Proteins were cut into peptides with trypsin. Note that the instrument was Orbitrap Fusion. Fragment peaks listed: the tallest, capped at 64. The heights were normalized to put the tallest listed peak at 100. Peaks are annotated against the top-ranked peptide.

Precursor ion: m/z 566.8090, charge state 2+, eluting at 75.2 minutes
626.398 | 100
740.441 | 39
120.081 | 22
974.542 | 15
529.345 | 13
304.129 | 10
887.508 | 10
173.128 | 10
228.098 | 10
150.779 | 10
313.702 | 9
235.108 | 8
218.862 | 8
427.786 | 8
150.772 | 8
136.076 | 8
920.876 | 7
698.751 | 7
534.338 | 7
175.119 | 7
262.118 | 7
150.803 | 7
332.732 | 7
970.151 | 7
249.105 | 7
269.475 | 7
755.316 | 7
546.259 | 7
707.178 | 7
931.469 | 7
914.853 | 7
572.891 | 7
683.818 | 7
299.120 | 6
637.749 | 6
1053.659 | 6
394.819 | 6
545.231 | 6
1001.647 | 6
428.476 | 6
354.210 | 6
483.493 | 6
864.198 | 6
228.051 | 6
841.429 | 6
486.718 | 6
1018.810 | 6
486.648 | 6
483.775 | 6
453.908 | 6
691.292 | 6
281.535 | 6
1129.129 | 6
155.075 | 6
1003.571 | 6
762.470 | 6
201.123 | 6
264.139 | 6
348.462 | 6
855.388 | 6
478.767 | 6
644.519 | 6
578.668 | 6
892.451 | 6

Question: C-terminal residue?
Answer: Arginine (R)

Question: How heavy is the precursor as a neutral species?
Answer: Neutral mass: 1131.603 Da; formula: (m/z − 1.00728) × 2.

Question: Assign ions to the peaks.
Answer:
626.40: y6
740.44: y7
120.08: imm. F
974.54: y9
529.35: y5
887.51: y8
228.10: b3-H2O
313.70: y6++
175.12: y1
478.77: y9-H2O++

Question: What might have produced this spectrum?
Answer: ASSFNPGLALR
Est. probability: 99%
Runners-up: n/a

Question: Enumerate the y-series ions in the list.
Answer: y1, y5, y6, y7, y8 and y9.